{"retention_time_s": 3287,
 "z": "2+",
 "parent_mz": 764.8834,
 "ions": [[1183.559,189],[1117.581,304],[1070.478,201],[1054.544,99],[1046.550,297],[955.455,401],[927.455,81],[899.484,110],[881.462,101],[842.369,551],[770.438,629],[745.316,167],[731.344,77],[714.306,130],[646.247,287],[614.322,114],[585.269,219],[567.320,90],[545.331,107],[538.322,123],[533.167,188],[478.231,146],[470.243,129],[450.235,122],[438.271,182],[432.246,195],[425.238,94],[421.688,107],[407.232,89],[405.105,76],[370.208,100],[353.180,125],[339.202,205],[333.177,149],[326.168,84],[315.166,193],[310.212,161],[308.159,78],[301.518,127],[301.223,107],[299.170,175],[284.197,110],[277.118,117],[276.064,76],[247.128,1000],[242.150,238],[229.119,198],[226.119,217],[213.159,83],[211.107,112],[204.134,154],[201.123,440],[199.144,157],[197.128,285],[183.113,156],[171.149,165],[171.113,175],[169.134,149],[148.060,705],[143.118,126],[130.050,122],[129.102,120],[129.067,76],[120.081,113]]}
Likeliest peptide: EVPVIC[Carbamidomethyl]DEQLVVE (prob. 0.99)
Mods: carbamidomethylation on C6 | Elemental formula: C66H109N15O24S | Share of listed intensity explained: 36% | Cleavages seen: 8 of 12 | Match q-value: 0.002 | From protein: Small ribosomal subunit protein uS4 (rpsD, A0ABY6I291) | Location: 188-200 | Organism: Streptomyces peucetius | Observed mass: 1527.752 Da | Cleavage: one end was not made by the enzyme | Order not shown by the fragments: E1-V2, C6-Q9
What each peak is: 148.060 y1 +E, 247.128 y2 +V, 229.119 b2 +EV, 326.168 b3 +P, 425.238 b4 +V, 538.322 b5 +I, 1070.478 b9, 1183.559 b10 +L, 130.050 y1-H2O, 211.107 b2-H2O, 308.159 b3-H2O, 407.232 b4-H2O, 201.123 a2, 310.212 PVI internal, 405.105 C[Carbamidomethyl]DE internal, 470.243 PVIC[Carbamidomethyl] internal, 533.167 C[Carbamidomethyl]DEQ internal, 585.269 PVIC[Carbamidomethyl]D internal, 714.306 PVIC[Carbamidomethyl]DE internal

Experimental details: Taxon: Streptomyces peucetius subsp. caesius. The proteins were cleaved with trypsin. How were the spectra acquired? On Q Exactive HF, using HCD.